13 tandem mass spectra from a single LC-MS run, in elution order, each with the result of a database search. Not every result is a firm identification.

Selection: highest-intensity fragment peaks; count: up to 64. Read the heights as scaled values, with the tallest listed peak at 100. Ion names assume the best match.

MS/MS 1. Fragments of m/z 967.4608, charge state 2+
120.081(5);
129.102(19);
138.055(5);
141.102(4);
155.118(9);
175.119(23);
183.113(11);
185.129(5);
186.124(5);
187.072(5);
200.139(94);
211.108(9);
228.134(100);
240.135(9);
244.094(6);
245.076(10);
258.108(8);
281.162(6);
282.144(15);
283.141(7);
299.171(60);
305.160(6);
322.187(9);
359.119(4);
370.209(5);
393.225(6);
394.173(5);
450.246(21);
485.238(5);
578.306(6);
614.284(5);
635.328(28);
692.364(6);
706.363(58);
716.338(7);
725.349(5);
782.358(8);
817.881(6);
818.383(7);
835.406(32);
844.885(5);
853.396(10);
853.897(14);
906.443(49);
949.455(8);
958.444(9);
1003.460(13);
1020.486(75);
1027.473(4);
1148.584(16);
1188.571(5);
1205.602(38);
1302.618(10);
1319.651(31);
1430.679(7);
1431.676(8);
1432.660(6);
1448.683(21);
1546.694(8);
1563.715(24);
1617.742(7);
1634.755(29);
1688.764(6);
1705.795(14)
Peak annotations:
* 175.119 = y1
* 322.187 = y2
* 393.225 = y3
* 450.246 = y4
* 578.306 = y5
* 635.328 = y6
* 706.363 = y7
* 835.406 = y8
* 906.443 = y9
* 1020.486 = y10
* 1148.584 = y11
* 1205.602 = y12
* 1319.651 = y13
* 1448.683 = y14
* 1563.715 = y15
* 782.358 = y15++
* 1634.755 = y16
* 817.881 = y16++
* 1705.795 = y17
* 853.396 = y17++
* 228.134 = b2
* 299.171 = b3
* 370.209 = b4
* 485.238 = b5
* 614.284 = b6
* 1027.473 = b10
* 305.160 = y2-NH3
* 818.383 = y8-NH3
* 1003.460 = y10-NH3
* 1188.571 = y12-NH3
* 1302.618 = y13-NH3
* 1430.679 = y14-H2O
* 1431.676 = y14-NH3
* 716.338 = y14-NH3++
* 1546.694 = y15-NH3
* 1617.742 = y16-NH3
* 1688.764 = y17-NH3
* 844.885 = y17-NH3++
* 211.108 = b2-NH3
* 281.162 = b3-H2O
* 282.144 = b3-NH3
* 200.139 = a2
* 958.444 = precursor-NH3++
* 185.129 = internal-LA
* 186.124 = internal-GK
* 187.072 = internal-AD
* 244.094 = internal-EN
* 245.076 = internal-DE
* 258.108 = internal-AAD
* 359.119 = internal-DEN
* 120.081 = imm(F)
* 853.897 = y17++ iso1
Call: NLAADENGKNAEAGQGAFR at M+1
Confidence: 0.99

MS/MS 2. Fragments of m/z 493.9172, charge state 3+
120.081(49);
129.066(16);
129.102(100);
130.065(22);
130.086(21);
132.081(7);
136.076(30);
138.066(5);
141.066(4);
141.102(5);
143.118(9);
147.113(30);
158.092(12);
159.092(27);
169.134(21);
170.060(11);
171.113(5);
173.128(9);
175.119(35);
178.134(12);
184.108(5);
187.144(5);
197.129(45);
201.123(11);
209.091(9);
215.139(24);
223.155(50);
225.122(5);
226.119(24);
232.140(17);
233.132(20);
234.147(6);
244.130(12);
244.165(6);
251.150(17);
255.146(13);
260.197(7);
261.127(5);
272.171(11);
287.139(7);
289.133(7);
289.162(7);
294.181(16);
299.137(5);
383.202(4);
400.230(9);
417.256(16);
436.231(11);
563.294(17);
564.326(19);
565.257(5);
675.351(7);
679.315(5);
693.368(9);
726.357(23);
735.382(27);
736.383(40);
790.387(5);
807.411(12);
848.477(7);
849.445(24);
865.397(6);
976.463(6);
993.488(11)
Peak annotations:
* 147.113 = y1
* 417.256 = y3
* 564.326 = y4
* 693.368 = y5
* 807.411 = y6
* 993.488 = y7
* 675.351 = y10++
* 129.102 = y1-H2O
* 130.086 = y1-NH3
* 400.230 = y3-NH3
* 790.387 = y6-NH3
* 976.463 = y7-NH3
* 225.122 = b2-H2O
* 215.139 = a2
* 120.081 = imm(F)
* 159.092 = imm(W)
Call: EIDKWNEFNRK at M+1
Confidence: 0.99

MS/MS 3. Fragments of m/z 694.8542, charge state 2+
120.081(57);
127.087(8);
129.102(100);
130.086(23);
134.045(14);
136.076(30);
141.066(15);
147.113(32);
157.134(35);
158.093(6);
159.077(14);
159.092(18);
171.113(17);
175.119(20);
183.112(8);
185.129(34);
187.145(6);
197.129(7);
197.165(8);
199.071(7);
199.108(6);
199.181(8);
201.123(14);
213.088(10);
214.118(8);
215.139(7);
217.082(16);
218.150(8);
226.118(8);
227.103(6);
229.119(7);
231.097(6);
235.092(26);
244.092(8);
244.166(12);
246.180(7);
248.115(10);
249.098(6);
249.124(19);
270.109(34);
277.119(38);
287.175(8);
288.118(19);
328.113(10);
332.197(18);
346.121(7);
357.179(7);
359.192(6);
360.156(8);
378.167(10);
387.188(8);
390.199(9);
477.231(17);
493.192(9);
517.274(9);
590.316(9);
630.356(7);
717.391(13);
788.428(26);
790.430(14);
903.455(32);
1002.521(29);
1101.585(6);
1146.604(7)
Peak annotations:
* 175.119 = y1
* 517.274 = y5
* 630.356 = y6
* 717.391 = y7
* 788.428 = y8
* 903.455 = y9
* 1002.521 = y10
* 1101.585 = y11
* 159.077 = b2
* 288.118 = b3
* 387.188 = b4
* 158.093 = y1-NH3
* 141.066 = b2-H2O
* 270.109 = b3-H2O
* 359.192 = a4
Call: ASEVVDASLE(+14.02)AGAR
Confidence: 0.85

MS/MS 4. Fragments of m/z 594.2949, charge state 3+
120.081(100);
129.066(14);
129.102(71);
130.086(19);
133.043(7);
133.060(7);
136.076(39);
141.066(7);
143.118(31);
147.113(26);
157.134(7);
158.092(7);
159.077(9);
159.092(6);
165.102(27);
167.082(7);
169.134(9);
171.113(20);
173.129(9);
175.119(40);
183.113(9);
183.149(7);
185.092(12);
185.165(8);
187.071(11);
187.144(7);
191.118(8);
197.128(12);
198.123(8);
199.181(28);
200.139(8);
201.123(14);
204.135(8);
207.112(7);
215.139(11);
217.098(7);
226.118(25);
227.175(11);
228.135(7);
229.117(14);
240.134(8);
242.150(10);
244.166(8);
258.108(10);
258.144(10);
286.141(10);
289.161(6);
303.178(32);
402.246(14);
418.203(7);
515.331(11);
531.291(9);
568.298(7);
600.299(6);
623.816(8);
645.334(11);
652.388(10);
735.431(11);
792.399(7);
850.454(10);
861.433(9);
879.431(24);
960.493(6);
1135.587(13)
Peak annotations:
* 175.119 = y1
* 303.178 = y3
* 418.203 = y4
* 531.291 = y5
* 645.334 = y6
* 792.399 = y7
* 879.431 = y8
* 158.092 = y1-NH3
* 286.141 = internal-IDG
* 120.081 = imm(F)
* 133.043 = imm(C(cam))
Call: HAGKAKFC(+57.02)SFNIDGAR at M+2
Confidence: 0.90

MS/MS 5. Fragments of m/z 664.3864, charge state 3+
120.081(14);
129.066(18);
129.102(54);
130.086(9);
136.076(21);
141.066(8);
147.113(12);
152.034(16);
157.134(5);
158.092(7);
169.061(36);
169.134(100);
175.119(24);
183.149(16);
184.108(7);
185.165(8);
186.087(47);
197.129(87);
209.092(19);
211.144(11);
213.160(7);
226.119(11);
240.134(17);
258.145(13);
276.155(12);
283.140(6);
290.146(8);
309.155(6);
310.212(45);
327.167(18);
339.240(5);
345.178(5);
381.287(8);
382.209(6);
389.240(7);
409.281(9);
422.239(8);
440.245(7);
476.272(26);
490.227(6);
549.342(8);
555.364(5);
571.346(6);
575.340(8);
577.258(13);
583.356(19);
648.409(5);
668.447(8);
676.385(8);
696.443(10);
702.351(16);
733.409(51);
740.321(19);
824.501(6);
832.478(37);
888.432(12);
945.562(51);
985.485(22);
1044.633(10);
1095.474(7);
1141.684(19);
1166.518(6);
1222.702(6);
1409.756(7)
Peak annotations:
* 175.119 = y1
* 702.351 = y6
* 888.432 = y7
* 985.485 = y8
* 1409.756 = y12
* 158.092 = y1-NH3
* 226.119 = b2-NH3
Call: NKPIKPLLTPWGENLNR at M+1
Confidence: 0.70

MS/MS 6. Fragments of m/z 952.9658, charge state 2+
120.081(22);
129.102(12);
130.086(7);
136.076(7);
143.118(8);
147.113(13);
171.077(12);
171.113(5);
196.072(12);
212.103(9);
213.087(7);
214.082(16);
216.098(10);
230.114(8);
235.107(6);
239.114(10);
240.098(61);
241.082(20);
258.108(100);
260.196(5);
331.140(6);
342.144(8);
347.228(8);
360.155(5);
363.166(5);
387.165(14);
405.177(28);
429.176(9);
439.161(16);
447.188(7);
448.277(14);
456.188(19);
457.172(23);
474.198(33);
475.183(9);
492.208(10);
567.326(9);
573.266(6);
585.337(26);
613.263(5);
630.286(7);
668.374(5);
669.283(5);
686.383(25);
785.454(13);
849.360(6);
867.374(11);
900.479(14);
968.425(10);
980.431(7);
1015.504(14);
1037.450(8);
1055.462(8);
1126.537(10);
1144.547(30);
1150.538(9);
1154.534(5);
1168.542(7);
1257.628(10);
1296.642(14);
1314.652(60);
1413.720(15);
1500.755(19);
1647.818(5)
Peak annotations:
* 147.113 = y1
* 260.196 = y2
* 347.228 = y3
* 448.277 = y4
* 585.337 = y5
* 686.383 = y6
* 785.454 = y7
* 900.479 = y8
* 1015.504 = y9
* 1144.547 = y10
* 1257.628 = y11
* 1314.652 = y12
* 1413.720 = y13
* 1500.755 = y14
* 1647.818 = y15
* 258.108 = b2
* 405.177 = b3
* 492.208 = b4
* 129.102 = y1-H2O
* 130.086 = y1-NH3
* 567.326 = y5-H2O
* 668.374 = y6-H2O
* 1126.537 = y10-H2O
* 1296.642 = y12-H2O
* 240.098 = b2-H2O
* 241.082 = b2-NH3
* 387.165 = b3-H2O
* 474.198 = b4-H2O
* 475.183 = b4-NH3
* 573.266 = b5-H2O
* 630.286 = b6-H2O
* 230.114 = a2
* 143.118 = internal-GI-CO
* 171.113 = internal-GI
* 235.107 = internal-FS
* 239.114 = internal-TH
* 120.081 = imm(F)
Call: (+42.01)-TNFSVGIEDDVTHTSIK
Confidence: 0.80

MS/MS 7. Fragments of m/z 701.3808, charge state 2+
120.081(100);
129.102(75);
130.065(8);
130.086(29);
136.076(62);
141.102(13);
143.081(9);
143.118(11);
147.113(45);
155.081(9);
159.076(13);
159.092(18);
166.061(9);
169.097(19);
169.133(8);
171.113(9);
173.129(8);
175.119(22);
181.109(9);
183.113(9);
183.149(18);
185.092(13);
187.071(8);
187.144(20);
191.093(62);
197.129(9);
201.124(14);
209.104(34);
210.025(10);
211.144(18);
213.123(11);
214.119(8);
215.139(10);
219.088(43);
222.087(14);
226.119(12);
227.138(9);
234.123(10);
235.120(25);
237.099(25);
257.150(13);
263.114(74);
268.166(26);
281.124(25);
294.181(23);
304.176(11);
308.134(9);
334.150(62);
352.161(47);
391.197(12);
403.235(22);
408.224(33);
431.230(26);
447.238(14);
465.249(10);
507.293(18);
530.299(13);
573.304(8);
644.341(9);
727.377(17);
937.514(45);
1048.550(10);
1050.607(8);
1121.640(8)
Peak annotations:
* 147.113 = y1
* 294.181 = y2
* 408.224 = y3
* 507.293 = y4
* 727.377 = y6
* 937.514 = y8
* 1050.607 = y9
* 1121.640 = y10
* 281.124 = b2
* 352.161 = b3
* 465.249 = b4
* 129.102 = y1-H2O
* 130.086 = y1-NH3
* 391.197 = y3-NH3
* 263.114 = b2-H2O
* 334.150 = b3-H2O
* 447.238 = b4-H2O
* 143.118 = internal-LG-CO
* 171.113 = internal-LG
* 181.109 = internal-HA-CO
* 183.149 = internal-LP-CO
* 209.104 = internal-HA
* 211.144 = internal-LP
* 214.119 = internal-VN
* 268.166 = internal-PLG
* 431.230 = internal-PLGY
* 530.299 = internal-PLGYV
* 644.341 = internal-PLGYVN
* 120.081 = imm(F)
* 136.076 = imm(Y)
Call: (+42.01)-THALPLGYVNFK
Confidence: 0.90

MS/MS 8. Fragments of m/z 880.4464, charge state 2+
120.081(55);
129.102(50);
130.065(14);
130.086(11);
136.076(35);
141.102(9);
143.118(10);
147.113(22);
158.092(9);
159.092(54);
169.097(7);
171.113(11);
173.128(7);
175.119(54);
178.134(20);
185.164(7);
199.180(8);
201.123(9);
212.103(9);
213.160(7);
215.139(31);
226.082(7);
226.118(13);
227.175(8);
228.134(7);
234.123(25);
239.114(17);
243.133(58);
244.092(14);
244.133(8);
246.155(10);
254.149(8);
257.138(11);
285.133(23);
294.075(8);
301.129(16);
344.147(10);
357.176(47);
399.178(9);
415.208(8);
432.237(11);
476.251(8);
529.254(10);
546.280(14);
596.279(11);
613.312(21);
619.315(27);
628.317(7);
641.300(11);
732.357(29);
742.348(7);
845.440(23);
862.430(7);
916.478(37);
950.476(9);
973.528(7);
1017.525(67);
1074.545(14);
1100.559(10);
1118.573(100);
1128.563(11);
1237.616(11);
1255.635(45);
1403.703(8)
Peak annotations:
* 175.119 = y1
* 246.155 = y2
* 432.237 = y3
* 546.280 = y4
* 732.357 = y5
* 845.440 = y6
* 916.478 = y7
* 1017.525 = y8
* 1118.573 = y9
* 1255.635 = y10
* 628.317 = y10++
* 243.133 = b2
* 357.176 = b3
* 641.300 = b5
* 742.348 = b6
* 158.092 = y1-NH3
* 415.208 = y3-NH3
* 529.254 = y4-NH3
* 1100.559 = y9-H2O
* 1237.616 = y10-H2O
* 619.315 = y10-H2O++
* 215.139 = a2
* 613.312 = a5
* 226.082 = internal-EN-H2O
* 239.114 = internal-HT
* 244.092 = internal-EN
* 257.138 = internal-FH-CO
* 285.133 = internal-FH
* 301.129 = internal-WN
* 399.178 = internal-NFH
* 120.081 = imm(F)
* 159.092 = imm(W)
Call: LENFHTTALWNWAR at M+1
Confidence: 0.90

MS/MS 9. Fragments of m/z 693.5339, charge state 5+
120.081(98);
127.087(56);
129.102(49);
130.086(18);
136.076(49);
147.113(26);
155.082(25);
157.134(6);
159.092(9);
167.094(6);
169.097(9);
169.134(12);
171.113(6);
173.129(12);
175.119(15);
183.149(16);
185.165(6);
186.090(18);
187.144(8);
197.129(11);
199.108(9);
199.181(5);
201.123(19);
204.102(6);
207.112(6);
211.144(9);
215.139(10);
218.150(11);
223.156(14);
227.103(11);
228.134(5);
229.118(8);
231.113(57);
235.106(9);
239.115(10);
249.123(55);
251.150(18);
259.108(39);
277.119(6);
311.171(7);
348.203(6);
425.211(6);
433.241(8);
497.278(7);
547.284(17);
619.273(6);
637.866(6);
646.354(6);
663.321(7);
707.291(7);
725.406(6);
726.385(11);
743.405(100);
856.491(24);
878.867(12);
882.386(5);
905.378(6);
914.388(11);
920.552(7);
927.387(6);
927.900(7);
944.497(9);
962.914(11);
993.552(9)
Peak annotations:
* 147.113 = y1
* 218.150 = y2
* 433.241 = y4
* 547.284 = y5
* 646.354 = y6
* 743.405 = y7
* 856.491 = y8
* 993.552 = y9
* 497.278 = y9++
* 637.866 = y12++
* 277.119 = b2
* 129.102 = y1-H2O
* 130.086 = y1-NH3
* 201.123 = y2-NH3
* 726.385 = y7-NH3
* 259.108 = b2-H2O
* 249.123 = a2
* 127.087 = internal-GP-CO
* 155.082 = internal-GP
* 169.097 = internal-AP
* 169.134 = internal-PV-CO
* 183.149 = internal-PL-CO
* 187.144 = internal-TL-CO
* 197.129 = internal-PV
* 199.108 = internal-PE-CO
* 211.144 = internal-PL
* 215.139 = internal-TL
* 223.156 = internal-LH-CO
* 227.103 = internal-PE
* 229.118 = internal-VE
* 239.115 = internal-TH
* 251.150 = internal-LH
* 311.171 = internal-PVN
* 348.203 = internal-PLH
* 120.081 = imm(F)
Call: EFGPPETHTLM(+15.99)FGHMDVEDAPLHLPVNNTAK at M+3
Confidence: 0.50
Alternative assignments: EFGPPETHTLMFGHM(+15.99)DVEDAPLHLPVNNTAK at M+3, 0.35

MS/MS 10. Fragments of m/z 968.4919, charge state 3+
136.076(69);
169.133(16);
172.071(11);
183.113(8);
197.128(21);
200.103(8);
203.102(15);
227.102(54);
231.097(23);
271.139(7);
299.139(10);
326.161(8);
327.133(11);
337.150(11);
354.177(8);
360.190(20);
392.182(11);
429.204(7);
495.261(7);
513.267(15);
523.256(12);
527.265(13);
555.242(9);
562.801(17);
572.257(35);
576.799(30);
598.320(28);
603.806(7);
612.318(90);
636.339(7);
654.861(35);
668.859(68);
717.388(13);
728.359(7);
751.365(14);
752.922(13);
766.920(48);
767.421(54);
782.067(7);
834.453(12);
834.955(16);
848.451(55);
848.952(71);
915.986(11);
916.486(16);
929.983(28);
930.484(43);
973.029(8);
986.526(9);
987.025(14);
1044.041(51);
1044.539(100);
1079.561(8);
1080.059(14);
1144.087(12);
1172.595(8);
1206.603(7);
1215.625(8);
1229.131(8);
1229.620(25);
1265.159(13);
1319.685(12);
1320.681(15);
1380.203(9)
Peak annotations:
* 572.257 = b4
* 728.359 = b5
* 429.204 = b6++
* 527.265 = b8++
* 576.799 = b9++
* 612.318 = b10++
* 668.859 = b11++
* 717.388 = b12++
* 766.920 = b13++
* 848.451 = b14++
* 929.983 = b15++
* 986.526 = b16++
* 1044.041 = b17++
* 1079.561 = b18++
* 1229.131 = b21++
* 227.102 = y2-H2O
* 326.161 = b2-NH3
* 1206.603 = b10-NH3
* 603.806 = b10-NH3++
* 1319.685 = b11-NH3
* 169.133 = internal-PV-CO
* 172.071 = internal-GN
* 197.128 = internal-PV
* 200.103 = internal-AQ
* 203.102 = internal-TE-CO
* 231.097 = internal-TE
* 271.139 = internal-GNV
* 299.139 = internal-YY-CO
* 327.133 = internal-YY
* 360.190 = internal-PVY
* 392.182 = internal-YLD
* 523.256 = internal-PVYY
* 555.242 = internal-YYLD
* 636.339 = internal-PVYYL
* 751.365 = internal-PVYYLD
* 136.076 = imm(Y)
* 767.421 = b13++ iso1
* 848.952 = b14++ iso1
* 930.484 = b15++ iso1
* 987.025 = b16++ iso1
* 1044.539 = b17++ iso1
* 1080.059 = b18++ iso1
* 1320.681 = b11-NH3 iso1
Call: WRNDREPVVAIPVYYLDAQGNVTEP at M+2
Confidence: 0.80
Alternative assignments: WRNDREPVVAIPVYYLDAQ(+0.98)GNVTEP at M+1, 0.15

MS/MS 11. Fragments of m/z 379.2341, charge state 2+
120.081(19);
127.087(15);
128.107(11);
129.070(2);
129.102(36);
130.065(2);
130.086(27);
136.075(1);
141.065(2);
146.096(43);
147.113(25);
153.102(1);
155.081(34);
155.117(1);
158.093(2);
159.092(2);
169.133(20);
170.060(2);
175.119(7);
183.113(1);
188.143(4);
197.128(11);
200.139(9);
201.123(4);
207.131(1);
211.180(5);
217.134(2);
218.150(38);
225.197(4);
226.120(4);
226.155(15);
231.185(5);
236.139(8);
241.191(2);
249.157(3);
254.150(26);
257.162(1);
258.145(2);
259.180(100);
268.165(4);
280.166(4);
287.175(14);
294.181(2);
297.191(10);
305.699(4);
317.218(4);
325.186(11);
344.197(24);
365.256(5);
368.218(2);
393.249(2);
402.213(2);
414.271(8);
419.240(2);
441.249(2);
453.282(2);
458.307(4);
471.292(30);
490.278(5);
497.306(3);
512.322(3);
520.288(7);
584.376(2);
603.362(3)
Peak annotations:
* 147.113 = y1
* 218.150 = y2
* 317.218 = y3
* 414.271 = y4
* 471.292 = y5
* 584.376 = y6
* 287.175 = b2
* 344.197 = b3
* 441.249 = b4
* 129.102 = y1-H2O
* 130.086 = y1-NH3
* 200.139 = y2-H2O
* 201.123 = y2-NH3
* 146.096 = a1
* 259.180 = a2
* 127.087 = internal-GP-CO
* 155.081 = internal-GP
* 169.133 = internal-PV-CO
* 197.128 = internal-PV
* 254.150 = internal-GPV
* 268.165 = internal-LGP
* 325.186 = internal-GPVA
* 120.081 = imm(F)
Call: (+26.02)-FLGPVAK
Confidence: 0.90

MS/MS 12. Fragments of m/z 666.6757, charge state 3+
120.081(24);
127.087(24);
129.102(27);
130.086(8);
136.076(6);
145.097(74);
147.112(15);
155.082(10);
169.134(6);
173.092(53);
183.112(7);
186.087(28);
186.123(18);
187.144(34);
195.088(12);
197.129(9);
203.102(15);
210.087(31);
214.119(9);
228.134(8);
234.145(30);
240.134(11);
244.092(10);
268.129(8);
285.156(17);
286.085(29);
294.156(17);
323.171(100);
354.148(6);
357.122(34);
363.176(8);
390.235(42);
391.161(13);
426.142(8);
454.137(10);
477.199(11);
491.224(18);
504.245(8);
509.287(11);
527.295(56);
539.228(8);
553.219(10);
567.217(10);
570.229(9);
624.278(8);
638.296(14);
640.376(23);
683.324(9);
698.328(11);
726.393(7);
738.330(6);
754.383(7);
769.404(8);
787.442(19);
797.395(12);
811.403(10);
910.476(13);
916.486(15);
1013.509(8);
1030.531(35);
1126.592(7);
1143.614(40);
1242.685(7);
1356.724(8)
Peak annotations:
* 147.112 = y1
* 234.145 = y2
* 390.235 = y4
* 527.295 = y5
* 640.376 = y6
* 787.442 = y7
* 916.486 = y8
* 1030.531 = y9
* 1143.614 = y10
* 1242.685 = y11
* 1356.724 = y12
* 173.092 = b2
* 129.102 = y1-H2O
* 130.086 = y1-NH3
* 509.287 = y5-H2O
* 1013.509 = y9-NH3
* 1126.592 = y10-NH3
* 155.082 = b2-H2O
* 624.278 = b7-H2O
* 738.330 = b8-H2O
* 145.097 = a2
* 186.087 = internal-AN
* 186.123 = internal-NV-CO
* 195.088 = internal-HG
* 214.119 = internal-NV
* 228.134 = internal-LN
* 244.092 = internal-NE
* 268.129 = internal-LD(-18.01)G
* 285.156 = internal-ANV
* 286.085 = internal-D(-18.01)GM
* 294.156 = internal-HGV
* 357.122 = internal-D(-18.01)GMA
* 391.161 = internal-NEF
* 504.245 = internal-LNEF
* 120.081 = imm(F)
Call: ATLD(-18.01)GMANVLNEFLHGVSK
Confidence: 0.80

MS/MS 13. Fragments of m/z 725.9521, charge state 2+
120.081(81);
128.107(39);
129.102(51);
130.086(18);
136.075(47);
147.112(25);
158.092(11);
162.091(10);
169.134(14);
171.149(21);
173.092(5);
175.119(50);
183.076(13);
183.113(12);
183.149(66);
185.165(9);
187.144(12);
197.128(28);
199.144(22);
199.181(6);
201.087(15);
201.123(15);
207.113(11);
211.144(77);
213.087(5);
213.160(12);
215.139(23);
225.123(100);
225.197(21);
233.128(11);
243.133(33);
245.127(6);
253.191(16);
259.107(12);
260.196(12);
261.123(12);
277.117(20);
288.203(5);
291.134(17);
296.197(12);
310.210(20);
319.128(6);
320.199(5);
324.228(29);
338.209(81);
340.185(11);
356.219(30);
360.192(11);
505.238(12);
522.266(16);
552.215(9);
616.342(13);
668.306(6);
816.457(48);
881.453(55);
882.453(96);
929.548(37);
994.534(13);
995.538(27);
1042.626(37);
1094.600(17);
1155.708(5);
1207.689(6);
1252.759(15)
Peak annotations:
* 175.119 = y1
* 616.342 = y5
* 816.457 = y7
* 929.548 = y8
* 1042.626 = y9
* 1155.708 = y10
* 1252.759 = y11
* 199.144 = b2
* 296.197 = b3
* 158.092 = y1-NH3
* 171.149 = a2
Call: VVPLLISLINE(+14.02)AR
Confidence: 0.85

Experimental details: The sample was taken from Treponema denticola ATCC 35405. SDS-PAGE for 6 min, in-gel trypsin digestion, Orbitrap (Q Exactive) LC-MS/MS, label-free quantification with MaxQuant. Sample conditions: strain: ATCC 35405. The protease here was trypsin. The spectra were recorded on Q Exactive.